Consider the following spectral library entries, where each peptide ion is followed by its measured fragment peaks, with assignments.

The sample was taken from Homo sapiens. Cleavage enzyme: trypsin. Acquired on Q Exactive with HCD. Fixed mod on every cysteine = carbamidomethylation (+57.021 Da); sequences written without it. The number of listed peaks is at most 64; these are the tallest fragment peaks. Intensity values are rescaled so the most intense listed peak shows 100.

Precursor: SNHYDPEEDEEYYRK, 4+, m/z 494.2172
136.077 49 Y immonium
145.098 19
147.115 34 y1
173.130 100
175.122 44
199.112 18
201.126 28
227.107 25
245.079 21
262.144 17
271.145 29
304.165 64
316.198 22
321.134 18 b3-H2O
336.681 18
339.146 24 b3
370.695 15 y5-H2O²⁺
416.161 21 internal-HYD
419.195 27
432.720 22
435.216 16 y6-H2O²⁺
444.232 32
453.190 15
466.279 24 y3
481.255 31
489.256 25
501.734 15 y7²⁺
502.229 24
506.245 18
525.285 17
527.289 16
530.225 21
541.283 61
545.302 44
547.258 22
557.256 24 y8-H2O²⁺
562.293 15
566.267 29 y8²⁺
568.299 20
577.316 22
599.225 17 b5-H2O
600.223 18 b10-NH3²⁺
601.322 31
603.296 16
617.237 62 b5
618.261 23
621.774 29 y9-H2O²⁺
629.344 43 y4
630.356 18
631.275 18
640.302 16
644.273 15
658.377 17
659.367 25
661.297 67
679.303 24 y10²⁺
758.392 19 y5
767.383 22
787.417 18
804.314 15
805.314 27
821.319 28
822.337 34
852.435 18
Match confidence: 99%

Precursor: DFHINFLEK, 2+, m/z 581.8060
84.045 9 E-H2O immonium
84.082 18 K-NH3 immonium
86.097 100 L/I immonium
87.055 3 N immonium
88.040 4 a1
101.072 5
102.056 12 E immonium
104.055 10
110.073 28 H immonium
120.082 30 F immonium
127.087 4
129.104 26 y1-H2O
130.066 4
130.087 12 y1-NH3
136.077 36
147.115 22 y1
155.084 4
159.093 6
173.093 5
173.130 5
175.121 11
185.167 6
201.088 6
201.125 14
215.142 4
228.138 3 internal-IN
229.122 7
235.109 12 a2
244.171 7
249.163 22
255.149 4
258.153 7
272.174 12
276.157 6 y2
277.159 23
285.139 6
347.237 3
376.221 5
382.158 4 b3-H2O
400.166 14 b3
450.755 20 y7²⁺
472.269 5
482.284 8
513.254 4 b4
563.288 7
586.333 4
650.351 6 y5
672.372 13
673.375 15
674.357 3
733.428 4
763.428 11 y6
764.421 4
774.357 6 b6
785.480 7
786.465 15
787.456 6
862.473 5
863.451 4
884.530 7
885.535 20
886.522 5
900.479 4 y7
1048.569 4
Match confidence: 99%